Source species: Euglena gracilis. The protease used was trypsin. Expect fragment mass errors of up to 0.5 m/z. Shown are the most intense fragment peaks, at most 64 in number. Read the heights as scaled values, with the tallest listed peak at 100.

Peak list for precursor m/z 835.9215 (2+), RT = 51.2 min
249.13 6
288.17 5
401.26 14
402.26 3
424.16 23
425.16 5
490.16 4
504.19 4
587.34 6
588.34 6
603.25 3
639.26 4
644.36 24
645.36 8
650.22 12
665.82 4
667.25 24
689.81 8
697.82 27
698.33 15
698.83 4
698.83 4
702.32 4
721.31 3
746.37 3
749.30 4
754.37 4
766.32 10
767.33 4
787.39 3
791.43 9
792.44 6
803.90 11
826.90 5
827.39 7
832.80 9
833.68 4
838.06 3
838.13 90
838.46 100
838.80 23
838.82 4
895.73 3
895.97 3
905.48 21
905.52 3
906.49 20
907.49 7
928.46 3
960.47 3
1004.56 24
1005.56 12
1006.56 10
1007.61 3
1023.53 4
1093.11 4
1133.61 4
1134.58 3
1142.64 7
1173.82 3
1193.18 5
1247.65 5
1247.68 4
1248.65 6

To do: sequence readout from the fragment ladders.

The precursor, m/z 835.9215 with charge state 2+, has neutral mass 1669.828 Da.

Starting from water plus a proton (19.018), the y series reads from the C-terminus:
y2 288.17: +269.15 = perhaps L/I + R (order unknown)
y3 401.26: +113.09 = L/I
y4 587.34: +186.08 = W
y5 644.36: +57.02 = G
y6 791.43: +147.07 = F
y7 905.48: +114.05 = N
y8 1004.56: +99.08 = V
y9 1133.61: +129.05 = E
y10 1247.65: +114.04 = N
Between the last y ion and the whole peptide (MH+): 423.19 = a gap (residues unknown)

b ladder from the N-terminus, baseline proton = 1.007:
b 424.16: +423.15 = a gap (residues unknown)
b 667.25: +243.09 = perhaps D + K/Q, or E + N, or G + W, or R + S (order unknown)
b 766.32: +99.07 = V

So far the sequence reads [423.15]NEVNFGWL[269.15], with masses in place of the unread parts. I and L are not distinguished.

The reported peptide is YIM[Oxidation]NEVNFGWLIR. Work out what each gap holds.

423.15 Da is YIM[Oxidation], whose residues add up to 423.183.
269.15 Da is IR, whose residues add up to 269.185.
Peptide mass: 1669.829 Da (calculated).

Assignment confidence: 99%
Ion assignments:
ion	m/z
a2	249.13
y2	288.17
y3	401.26
y3+i	402.26
b3	424.16
b3+i	425.16
y4	587.34
a5	639.26
y5	644.36
y5+i	645.36
b5-17	650.22
b5	667.25
y11^2	697.82
b6-17	749.30
y12^2	754.37
b6	766.32
b6+i	767.33
y6	791.43
precursor-18^2	826.90
y7	905.48
y8	1004.56
y8+i	1005.56
y9	1133.61
y9+i	1134.58
y10	1247.65